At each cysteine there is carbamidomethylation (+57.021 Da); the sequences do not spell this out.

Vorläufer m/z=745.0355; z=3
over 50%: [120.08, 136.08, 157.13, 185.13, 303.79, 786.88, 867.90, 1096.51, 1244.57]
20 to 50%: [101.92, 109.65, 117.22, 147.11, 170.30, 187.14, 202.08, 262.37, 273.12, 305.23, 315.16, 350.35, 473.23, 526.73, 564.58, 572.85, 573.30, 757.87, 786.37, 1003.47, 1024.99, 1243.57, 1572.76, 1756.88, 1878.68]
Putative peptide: IASNLYGTGIFDEFDKESVK
Reliability: fairly confident, 90%
Could also be: nothing close
Modifications: none
Formula: C101H153N23O34
Calculated mass: 2232.0950 Da
Error: -4.6 ppm
Share of listed intensity explained: 58%
Bond coverage: 7 of 19
Protein: Caspase-3-like isoform X1 (LOC116303938, A0A6P8IR53)
Residues: 26-45
Precursor neutral mass: 2232.085 Da
Peaks accounted for: 157.13 a2, 185.13 b2, 120.08 Imm-F, 1244.57 y10 13C, 136.08 Imm-Y, 786.88 y14++ 13C, 867.90 y15++, 1096.51 y9, 1243.57 y10, 786.37 y14++, 273.12 ASN internal, 202.08 SN internal, 147.11 y1, 315.16 SNL internal, 1024.99 y18++, 757.87 y13++

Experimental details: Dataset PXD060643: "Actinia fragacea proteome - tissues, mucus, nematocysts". Derived from Actinia fragacea. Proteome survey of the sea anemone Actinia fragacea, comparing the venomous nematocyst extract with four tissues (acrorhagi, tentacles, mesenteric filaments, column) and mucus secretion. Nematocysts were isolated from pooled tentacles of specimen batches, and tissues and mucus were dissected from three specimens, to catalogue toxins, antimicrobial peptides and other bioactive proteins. Experimental condition: extract: SDT buffer protein extract, trypsin digest. The digesting enzyme was trypsin. The measurements used Q Exactive HF as the mass spectrometer and HCD for fragmentation.